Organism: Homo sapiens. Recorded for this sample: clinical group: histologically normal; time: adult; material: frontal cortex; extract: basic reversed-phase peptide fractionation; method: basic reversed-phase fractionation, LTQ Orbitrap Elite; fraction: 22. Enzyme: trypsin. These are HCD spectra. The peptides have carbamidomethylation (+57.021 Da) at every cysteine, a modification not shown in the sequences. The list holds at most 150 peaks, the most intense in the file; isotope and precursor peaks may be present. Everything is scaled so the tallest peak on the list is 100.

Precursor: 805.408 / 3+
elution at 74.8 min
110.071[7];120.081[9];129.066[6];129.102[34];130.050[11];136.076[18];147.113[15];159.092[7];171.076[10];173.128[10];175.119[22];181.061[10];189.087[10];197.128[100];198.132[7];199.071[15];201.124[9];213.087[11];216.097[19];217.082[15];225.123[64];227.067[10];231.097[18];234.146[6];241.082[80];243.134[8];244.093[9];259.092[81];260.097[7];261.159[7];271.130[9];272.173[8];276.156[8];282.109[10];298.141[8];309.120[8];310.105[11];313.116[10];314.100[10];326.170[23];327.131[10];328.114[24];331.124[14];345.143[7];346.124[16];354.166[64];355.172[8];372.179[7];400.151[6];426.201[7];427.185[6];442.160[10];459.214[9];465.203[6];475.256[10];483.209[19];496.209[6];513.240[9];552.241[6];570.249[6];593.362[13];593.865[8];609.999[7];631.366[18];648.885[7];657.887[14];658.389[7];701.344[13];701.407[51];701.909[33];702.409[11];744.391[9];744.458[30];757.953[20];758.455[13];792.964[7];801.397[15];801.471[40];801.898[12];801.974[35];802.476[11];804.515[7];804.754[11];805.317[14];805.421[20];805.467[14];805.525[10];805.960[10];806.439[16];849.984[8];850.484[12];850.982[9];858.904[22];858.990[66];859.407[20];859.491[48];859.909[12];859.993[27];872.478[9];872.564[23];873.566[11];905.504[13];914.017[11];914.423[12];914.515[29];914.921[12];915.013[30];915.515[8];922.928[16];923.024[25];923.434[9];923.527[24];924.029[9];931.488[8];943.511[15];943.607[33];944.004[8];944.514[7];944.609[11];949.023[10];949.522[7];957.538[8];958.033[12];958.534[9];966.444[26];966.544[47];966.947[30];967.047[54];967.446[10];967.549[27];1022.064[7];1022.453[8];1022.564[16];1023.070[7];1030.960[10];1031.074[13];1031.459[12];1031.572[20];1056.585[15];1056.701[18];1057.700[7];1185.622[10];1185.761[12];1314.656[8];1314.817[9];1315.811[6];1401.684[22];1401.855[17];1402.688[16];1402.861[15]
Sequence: [-17.0265]-QLEESQDSLSEELAKLRAQEK
Reliability: 0.90
Mods: cyclisation to pyroglutamate on the N-terminus
Monoisotopic mass: 2413.1973 Da
Explained intensity: 17%
Organism: Homo sapiens
Measured neutral mass: 2413.202 Da
Order not shown by the fragments: Q1-L2, Q6-S10, E12-L16, A18-Q19
Peaks accounted for: 197.128 a2, 354.166 b3, 225.123 b2, 129.102 y1-H2O, 326.170 a3, 483.209 b4, 631.366 y5, 147.113 y1, 657.887 y11 2+, 593.362 y10 2+, 475.256 y4, 276.156 y2, 355.172 b3 M+1, 593.865 y10 2+ M+1, 658.389 y11 2+ M+1, 198.132 a2 M+1, 465.203 b4-H2O, 570.249 b5, 552.241 b5-H2O